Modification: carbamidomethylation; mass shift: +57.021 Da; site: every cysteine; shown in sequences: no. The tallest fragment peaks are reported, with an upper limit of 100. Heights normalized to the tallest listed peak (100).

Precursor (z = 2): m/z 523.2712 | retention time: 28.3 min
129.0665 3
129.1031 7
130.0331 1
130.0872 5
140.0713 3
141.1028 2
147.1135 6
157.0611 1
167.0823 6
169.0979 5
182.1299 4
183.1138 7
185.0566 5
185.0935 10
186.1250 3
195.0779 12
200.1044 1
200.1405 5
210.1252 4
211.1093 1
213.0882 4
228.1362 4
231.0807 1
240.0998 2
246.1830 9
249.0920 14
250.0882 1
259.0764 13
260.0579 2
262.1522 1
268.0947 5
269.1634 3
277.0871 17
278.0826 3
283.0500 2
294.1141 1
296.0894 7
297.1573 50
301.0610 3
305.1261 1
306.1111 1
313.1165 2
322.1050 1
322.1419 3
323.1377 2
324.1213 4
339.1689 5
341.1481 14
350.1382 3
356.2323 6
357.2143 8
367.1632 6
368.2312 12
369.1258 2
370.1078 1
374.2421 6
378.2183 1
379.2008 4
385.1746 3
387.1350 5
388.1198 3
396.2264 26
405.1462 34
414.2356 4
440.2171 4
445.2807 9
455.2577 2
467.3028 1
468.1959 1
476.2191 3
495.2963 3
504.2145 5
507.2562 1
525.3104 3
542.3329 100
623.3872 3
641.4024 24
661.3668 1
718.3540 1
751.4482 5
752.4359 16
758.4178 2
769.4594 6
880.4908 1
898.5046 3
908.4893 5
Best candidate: M(ox)EQVPAQVK
Assignment confidence: almost certain
Competing matches: -
Chemical formula: C44H76N12O15S
Monoisotopic mass: 1044.5274 Da
Intensity explained: 71%
Measured neutral mass: 1044.528 Da
Stretches of unproven order: none
Peaks accounted for:
129.1031	y(1)-H2O
130.0872	y(1)-NH3
141.1028	internal PA-CO
147.1135	y(1)
169.0979	internal PA
200.1044	internal AQ
200.1405	internal QV-CO
213.0882	b(2)-CH4SO
228.1362	internal QV
246.1830	y(2)
249.0920	a(2)
259.0764	b(2)-H2O
277.0871	b(2)
297.1573	internal PAQ
341.1481	b(3)-CH4SO
356.2323	y(3)-H2O
357.2143	y(3)-NH3
374.2421	y(3)
387.1350	b(3)-H2O
388.1198	b(3)-NH3
396.2264	internal QVPA
405.1462	b(3)
440.2171	b(4)-CH4SO
445.2807	y(4)
476.2191	a(4)
504.2145	b(4)
525.3104	y(5)-NH3
542.3329	y(5)
641.4024	y(6)
752.4359	y(7)-NH3
769.4594	y(7)
880.4908	y(8)-H2O
898.5046	y(8)

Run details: Biological source: Homo sapiens. Digestion protease: trypsin. Ion dissociation was performed by HCD.